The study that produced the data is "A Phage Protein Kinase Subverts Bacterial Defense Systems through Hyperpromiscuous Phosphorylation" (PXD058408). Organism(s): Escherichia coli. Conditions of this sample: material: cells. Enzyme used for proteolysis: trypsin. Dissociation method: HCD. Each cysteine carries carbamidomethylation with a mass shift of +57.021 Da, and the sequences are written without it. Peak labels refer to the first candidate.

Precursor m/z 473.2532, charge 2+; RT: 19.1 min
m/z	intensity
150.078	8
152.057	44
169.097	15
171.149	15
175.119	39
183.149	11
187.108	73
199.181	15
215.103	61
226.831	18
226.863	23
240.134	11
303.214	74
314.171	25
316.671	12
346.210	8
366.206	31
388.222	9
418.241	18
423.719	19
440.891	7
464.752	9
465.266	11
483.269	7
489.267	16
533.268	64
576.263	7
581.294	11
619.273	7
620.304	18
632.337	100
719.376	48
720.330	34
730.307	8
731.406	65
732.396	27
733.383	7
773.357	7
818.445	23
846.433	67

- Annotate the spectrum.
  175.119 -> y1, 303.214 -> y2, 418.241 -> y3, 533.268 -> y4, 632.337 -> y5, 316.671 -> y5^2+, 731.406 -> y6, 366.206 -> y6^2+, 846.433 -> y7, 423.719 -> y7^2+, 215.103 -> b2, 314.171 -> b3, 187.108 -> a2

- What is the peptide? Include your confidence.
  #1 VDVVDDKR | 99%
Further peaks fit a co-eluting peptide: KVVMTGPSK, charge 2, m/z 473.77; its peaks: 388.222 -> y4, 489.267 -> y5, 620.304 -> y6, 719.376 -> y7, 818.445 -> y8